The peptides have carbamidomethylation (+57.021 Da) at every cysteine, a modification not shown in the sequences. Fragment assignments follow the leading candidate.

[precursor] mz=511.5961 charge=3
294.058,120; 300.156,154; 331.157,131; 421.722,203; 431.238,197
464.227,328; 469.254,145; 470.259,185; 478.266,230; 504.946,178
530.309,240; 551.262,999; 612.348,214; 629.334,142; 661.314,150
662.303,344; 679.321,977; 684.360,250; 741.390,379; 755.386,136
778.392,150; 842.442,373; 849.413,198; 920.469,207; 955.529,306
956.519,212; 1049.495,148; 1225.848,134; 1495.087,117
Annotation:
| m/z | ion |
|---|---|
| 551.262 | y5 |
| 679.321 | y6 |
| 662.303 | y6-NH3 |
| 464.227 | y4 |
| 684.360 | b7 |
| 920.469 | y9 |
| 849.413 | y8 |
| 300.156 | b3 |
| 778.392 | y7 |
| 661.314 | y6-H2O |
| 1049.495 | y10 |
| 755.386 | b8 |
| 331.157 | y6-H2O^2+ |
Candidate sequences:
- GLEALEAAVQSTMGR - very strong
Modifications: none | Calculated monoisotopic mass: 1531.7664 Da | Error: +0.0 ppm | Bonds covered: 8 of 14 | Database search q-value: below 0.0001 | From protein: Maleylacetoacetate isomerase (maiA, Q1CYQ1) | Protein positions: 144-158 | Taxon: Myxococcus xanthus | Observed mass: 1531.766 Da

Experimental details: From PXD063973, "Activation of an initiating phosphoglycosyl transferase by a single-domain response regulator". Source organism: Myxococcus xanthus DK 1622. Recorded for this sample: strain: DK1622 background; material: cells. Protein digestion was performed with trypsin. Fragment spectra were generated by HCD and measured on Orbitrap Exploris 480.